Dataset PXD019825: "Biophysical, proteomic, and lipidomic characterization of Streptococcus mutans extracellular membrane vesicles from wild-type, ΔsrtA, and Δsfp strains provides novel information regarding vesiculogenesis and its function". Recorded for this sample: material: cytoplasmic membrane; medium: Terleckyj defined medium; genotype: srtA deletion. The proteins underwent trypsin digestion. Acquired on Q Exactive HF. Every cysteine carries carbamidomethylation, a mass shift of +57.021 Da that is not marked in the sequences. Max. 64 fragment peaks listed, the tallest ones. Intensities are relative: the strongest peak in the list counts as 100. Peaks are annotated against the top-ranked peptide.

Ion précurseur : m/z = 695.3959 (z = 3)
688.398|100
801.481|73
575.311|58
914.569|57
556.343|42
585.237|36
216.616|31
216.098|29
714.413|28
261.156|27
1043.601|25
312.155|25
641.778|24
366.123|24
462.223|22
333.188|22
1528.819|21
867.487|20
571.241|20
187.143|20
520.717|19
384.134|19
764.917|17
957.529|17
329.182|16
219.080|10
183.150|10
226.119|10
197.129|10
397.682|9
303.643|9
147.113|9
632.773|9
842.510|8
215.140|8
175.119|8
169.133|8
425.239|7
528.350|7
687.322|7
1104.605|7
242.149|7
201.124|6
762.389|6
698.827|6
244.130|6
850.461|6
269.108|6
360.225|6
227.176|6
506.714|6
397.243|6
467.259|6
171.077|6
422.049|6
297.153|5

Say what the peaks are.
- y1 +K, 147.113
- y2 +N, 261.156
- y3 +V, 360.225
- y7, 714.413
- y8 +K, 842.510
- y9 +D, 957.529
- y10 +F, 1104.605
- b5, 556.343
- b8 +PVD, 867.487
- b14, 1528.819
- b14++, 764.917
- y2-NH3, 244.130
- b8-NH3, 850.461
- b8-H2O++, 425.239
- a5, 528.350
- internal PVD, 312.155
- internal SQL, 329.182
- internal TPVV, 397.243

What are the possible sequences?
  KVSQLPVDIFDKGTPVVNK 99%
Further peaks fit a co-eluting peptide: DMHKFEDHELIILETGR (3+, m/z 695.02): y1 175.119, y3 333.188, b3 384.134, y5 575.311, y6 688.398, y7 801.481, y8 914.569, y9 1043.601